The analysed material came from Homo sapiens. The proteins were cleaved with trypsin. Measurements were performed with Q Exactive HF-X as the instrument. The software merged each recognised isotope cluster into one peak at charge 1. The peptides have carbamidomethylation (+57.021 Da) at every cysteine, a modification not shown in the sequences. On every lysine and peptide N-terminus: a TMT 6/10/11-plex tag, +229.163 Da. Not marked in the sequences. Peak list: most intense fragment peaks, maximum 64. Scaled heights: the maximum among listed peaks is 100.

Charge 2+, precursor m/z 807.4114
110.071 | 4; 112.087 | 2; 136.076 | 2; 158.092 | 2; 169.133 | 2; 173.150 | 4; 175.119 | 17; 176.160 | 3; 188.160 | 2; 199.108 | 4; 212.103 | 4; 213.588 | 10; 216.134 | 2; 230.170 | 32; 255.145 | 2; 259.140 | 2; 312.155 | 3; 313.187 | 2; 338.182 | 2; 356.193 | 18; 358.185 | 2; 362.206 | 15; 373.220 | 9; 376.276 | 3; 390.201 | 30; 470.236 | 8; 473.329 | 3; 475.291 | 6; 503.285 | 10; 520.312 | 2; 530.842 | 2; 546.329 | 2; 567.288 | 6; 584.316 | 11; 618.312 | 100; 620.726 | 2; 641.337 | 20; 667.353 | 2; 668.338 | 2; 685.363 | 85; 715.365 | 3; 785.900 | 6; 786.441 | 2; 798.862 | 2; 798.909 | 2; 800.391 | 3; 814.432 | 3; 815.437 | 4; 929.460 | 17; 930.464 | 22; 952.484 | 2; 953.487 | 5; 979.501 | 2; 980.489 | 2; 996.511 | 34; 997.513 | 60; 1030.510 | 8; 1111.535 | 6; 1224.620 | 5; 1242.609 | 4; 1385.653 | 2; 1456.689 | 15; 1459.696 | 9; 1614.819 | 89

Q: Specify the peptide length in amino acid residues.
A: Residue count: 12.

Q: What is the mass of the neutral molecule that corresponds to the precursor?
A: 1612.808 Da, where the mass equals 2 times (m/z − 1.00728).

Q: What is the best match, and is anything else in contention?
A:
  CLDPVDTPNPTR - 0.99

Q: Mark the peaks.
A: y1 at 175.119 | y3 at 373.220 | y5 at 584.316 | y6 at 685.363 | y7 at 800.391 | y9 at 996.511 | y10 at 1111.535 | y11 at 1224.620 | b1 at 390.201 | b2 at 503.285 | b3 at 618.312 | b4 at 715.365 | b5 at 814.432 | b6 at 929.460 | b7 at 1030.510 | y1-NH3 at 158.092 | y2-NH3 at 259.140 | y3-NH3 at 356.193 | y4-NH3 at 470.236 | y5-NH3 at 567.288 | y6-H2O at 667.353 | y6-NH3 at 668.338 | a1 at 362.206 | a2 at 475.291 | a5 at 786.441 | TP internal at 199.108 | PN internal at 212.103 | DPV internal at 312.155 | imm. R-NH3 at 112.087 | intact tag at 230.170

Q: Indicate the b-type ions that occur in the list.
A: b1, b2, b3, b4, b5, b6 and b7.

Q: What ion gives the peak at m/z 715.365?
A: It is b4 at m/z 715.365: the first 4 residues (CLDP), charge 1+.